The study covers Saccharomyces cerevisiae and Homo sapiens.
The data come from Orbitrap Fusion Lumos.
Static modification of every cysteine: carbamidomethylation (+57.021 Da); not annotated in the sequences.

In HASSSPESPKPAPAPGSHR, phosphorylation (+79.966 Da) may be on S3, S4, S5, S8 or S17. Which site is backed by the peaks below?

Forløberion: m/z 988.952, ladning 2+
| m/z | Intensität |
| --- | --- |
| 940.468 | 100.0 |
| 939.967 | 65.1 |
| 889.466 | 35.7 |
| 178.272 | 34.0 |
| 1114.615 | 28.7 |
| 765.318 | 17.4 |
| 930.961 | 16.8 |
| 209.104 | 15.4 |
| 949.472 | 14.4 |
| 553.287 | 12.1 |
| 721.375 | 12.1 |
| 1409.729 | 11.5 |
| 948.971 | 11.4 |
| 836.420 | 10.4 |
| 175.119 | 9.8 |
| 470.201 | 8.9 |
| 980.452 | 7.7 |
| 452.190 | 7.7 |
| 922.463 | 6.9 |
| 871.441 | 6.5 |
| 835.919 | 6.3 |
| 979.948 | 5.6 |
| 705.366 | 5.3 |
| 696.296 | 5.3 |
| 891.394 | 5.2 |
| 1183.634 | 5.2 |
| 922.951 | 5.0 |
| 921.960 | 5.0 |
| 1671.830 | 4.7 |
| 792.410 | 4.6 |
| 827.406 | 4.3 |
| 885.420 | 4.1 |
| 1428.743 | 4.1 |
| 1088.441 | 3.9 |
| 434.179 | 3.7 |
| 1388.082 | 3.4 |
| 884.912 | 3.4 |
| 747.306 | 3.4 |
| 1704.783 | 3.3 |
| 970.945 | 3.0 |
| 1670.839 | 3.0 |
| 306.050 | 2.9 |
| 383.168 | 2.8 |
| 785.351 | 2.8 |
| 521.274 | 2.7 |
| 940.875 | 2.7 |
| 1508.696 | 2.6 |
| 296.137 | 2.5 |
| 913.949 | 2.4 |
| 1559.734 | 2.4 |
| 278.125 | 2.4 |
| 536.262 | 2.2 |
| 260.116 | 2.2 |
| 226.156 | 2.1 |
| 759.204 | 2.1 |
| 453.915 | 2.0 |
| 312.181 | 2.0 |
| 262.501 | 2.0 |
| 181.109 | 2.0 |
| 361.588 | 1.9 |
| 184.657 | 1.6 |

The peptide is HASSSPES[Phospho]PKPAPAPGSHR; the site is S8. b5+ at 470.201 and b7+ at 696.296 can be explained by S8 but not by S5. The ions b4+ at 383.168, b5+ at 470.201 and b7+ at 696.296 fit S8 and not S4. b4+ at 383.168, b5+ at 470.201 and b7+ at 696.296 will fit S8 but will not fit S3.

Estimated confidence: almost certain
Explained peaks: 175.119 y1+; 312.181 y2+; 553.287 y5+; 721.375 y7+; 792.410 y8+; 889.466 y9+; 1114.615 y11+; 884.912 y17++; 209.104 b2+; 296.137 b3+; 383.168 b4+; 470.201 b5+; 696.296 b7+; 1088.441 b10+; 536.262 y5-NH3+; 1183.634 y12-H3PO4+; 1409.729 y14-H3PO4+; 705.366 y14-H3PO4++; 1670.839 y17-H3PO4+; 835.919 y17-H3PO4++; 278.125 b3-H2O+; 452.190 b5-H2O+; 765.318 b8-H3PO4+; 181.109 a2+; 939.967 precursor-H3PO4++; 979.948 precursor-H2O++; 980.452 precursor-NH3++; 226.156 int(PK); 836.420 y17-H3PO4++ iso1; 885.420 y17++ iso1; 940.468 precursor-H3PO4++ iso1; 1671.830 y17-H3PO4+ iso1